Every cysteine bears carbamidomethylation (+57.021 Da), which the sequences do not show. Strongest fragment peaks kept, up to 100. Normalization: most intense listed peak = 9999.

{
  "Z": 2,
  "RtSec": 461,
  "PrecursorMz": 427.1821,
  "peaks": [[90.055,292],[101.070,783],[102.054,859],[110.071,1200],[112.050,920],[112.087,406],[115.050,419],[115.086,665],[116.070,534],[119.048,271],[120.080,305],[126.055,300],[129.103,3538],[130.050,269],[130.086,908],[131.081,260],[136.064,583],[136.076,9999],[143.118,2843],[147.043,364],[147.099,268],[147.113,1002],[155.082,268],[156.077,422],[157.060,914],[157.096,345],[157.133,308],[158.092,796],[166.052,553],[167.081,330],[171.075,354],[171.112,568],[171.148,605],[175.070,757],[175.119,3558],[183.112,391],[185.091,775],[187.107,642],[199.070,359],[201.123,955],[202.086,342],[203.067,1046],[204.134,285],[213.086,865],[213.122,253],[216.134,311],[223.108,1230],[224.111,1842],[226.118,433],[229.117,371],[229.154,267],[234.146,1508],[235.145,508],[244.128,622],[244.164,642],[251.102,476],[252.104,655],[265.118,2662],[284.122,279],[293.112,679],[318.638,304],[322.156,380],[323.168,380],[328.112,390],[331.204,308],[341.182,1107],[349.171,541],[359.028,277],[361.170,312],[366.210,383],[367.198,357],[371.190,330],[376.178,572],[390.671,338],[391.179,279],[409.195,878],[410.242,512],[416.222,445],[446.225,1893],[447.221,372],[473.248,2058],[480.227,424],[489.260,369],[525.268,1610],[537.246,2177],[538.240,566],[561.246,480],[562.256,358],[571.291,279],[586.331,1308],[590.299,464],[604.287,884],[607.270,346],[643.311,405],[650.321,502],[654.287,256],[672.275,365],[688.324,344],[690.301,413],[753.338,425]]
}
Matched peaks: 102.054 [imm E]; 136.076 [imm Y]; 216.134 [y2-18]; 234.146 [y2]; 265.118 [a2]; 293.112 [b2]; 328.112 [int DPD]; 341.182 [int PDK]; 349.171 [y3]; 446.225 [y4]; 561.246 [y5]; 672.275 [y6-18]; 690.301 [y6]
Call: YEDPDKS (99%)
Chemical formula: C36H52N8O16; Calculated mass: 852.3501 Da; Error: -0.6 ppm; Matched intensity: 27%; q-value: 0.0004; Observed mass: 852.350 Da; Stretches of unproven order: K6-S7

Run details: The protease here was trypsin. The spectra come from Orbitrap Exploris 240, and fragmentation was by HCD.